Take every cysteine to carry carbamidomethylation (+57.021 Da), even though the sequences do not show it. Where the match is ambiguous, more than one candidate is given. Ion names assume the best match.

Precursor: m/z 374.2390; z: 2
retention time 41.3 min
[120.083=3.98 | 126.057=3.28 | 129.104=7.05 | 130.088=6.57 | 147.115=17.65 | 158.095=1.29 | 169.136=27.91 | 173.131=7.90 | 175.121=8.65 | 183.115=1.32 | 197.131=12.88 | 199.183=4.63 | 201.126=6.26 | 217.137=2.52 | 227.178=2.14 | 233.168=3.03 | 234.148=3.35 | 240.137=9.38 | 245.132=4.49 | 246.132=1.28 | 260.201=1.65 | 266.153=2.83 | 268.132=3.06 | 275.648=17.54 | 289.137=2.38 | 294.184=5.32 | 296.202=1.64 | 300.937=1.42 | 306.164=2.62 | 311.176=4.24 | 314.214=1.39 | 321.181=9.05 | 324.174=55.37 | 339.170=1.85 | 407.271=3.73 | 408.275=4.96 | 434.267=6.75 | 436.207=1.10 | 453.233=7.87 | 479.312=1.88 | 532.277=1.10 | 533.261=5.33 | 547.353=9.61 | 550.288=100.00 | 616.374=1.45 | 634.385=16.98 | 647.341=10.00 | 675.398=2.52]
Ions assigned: 147.115 y1, 234.148 y2, 321.181 y3, 434.267 y4, 547.353 y5, 634.385 y6, 201.126 b2, 314.214 b3, 129.104 y1-H2O, 130.088 y1-NH3, 616.374 y6-H2O, 183.115 b2-H2O, 296.202 b3-H2O, 173.131 a2
Proposed sequence: LSLLSSK 99%
Molecular formula: C33H62N8O11 | Monoisotopic mass: 746.4538 Da | Matched intensity: 23% | Backbone bonds with an ion: 6 of 6 | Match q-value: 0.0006

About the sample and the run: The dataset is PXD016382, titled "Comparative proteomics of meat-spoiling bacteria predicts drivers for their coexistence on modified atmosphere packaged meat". Experimental condition: material: bacterial cells; medium: meat simulation medium; time: exponential growth phase. Digestion protease: trypsin. The peptide ions were fragmented by HCD; the mass spectrometer was Q Exactive HF-X.